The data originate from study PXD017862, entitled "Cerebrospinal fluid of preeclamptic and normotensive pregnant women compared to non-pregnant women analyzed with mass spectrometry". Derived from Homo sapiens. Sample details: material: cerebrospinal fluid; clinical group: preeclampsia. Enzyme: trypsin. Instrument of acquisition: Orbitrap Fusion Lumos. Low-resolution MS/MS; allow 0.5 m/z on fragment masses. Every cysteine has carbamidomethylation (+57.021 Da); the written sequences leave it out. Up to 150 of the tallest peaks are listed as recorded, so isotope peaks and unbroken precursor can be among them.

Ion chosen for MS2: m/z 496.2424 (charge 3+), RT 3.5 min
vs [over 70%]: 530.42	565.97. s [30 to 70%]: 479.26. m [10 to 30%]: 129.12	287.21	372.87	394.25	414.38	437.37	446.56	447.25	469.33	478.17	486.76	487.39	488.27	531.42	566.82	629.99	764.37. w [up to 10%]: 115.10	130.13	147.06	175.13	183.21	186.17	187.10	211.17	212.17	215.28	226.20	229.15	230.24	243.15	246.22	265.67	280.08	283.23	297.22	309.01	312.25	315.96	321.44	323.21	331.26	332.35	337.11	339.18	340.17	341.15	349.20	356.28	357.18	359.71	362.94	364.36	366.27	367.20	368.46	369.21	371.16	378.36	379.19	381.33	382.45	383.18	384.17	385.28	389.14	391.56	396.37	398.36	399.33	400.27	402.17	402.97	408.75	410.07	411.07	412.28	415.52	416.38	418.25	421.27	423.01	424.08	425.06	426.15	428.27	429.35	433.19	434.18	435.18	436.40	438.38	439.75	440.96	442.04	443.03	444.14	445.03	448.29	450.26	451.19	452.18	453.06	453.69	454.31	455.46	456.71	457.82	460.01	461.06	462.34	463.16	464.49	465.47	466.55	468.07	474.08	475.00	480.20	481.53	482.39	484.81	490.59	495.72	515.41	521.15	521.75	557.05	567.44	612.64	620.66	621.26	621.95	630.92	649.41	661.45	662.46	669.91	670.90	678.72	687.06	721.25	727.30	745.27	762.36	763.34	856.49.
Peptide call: GGNQASVENGNAGRR 99%
Modifications: none | Chemical formula: C56H95N25O23 | Monoisotopic mass: 1485.7033 Da | Cleavages seen: 10 of 14 | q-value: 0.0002 | Source protein: Extracellular superoxide dismutase [Cu-Zn] (SOD3, P08294) | Protein positions: 190-204 | Species: Homo sapiens | Residues the ladder does not order: G1-N3, N9-G10, A12-G13
Matched peaks: 530.42 (y10^2), 565.97 (y11^2), 437.37 (y8^2), 629.99 (y12^2), 372.87 (y7^2), 486.76 (y9^2), 287.21 (y5^2), 230.24 (y4^2), 229.15 (b3), 175.13 (y1), 331.26 (y2), 357.18 (b4)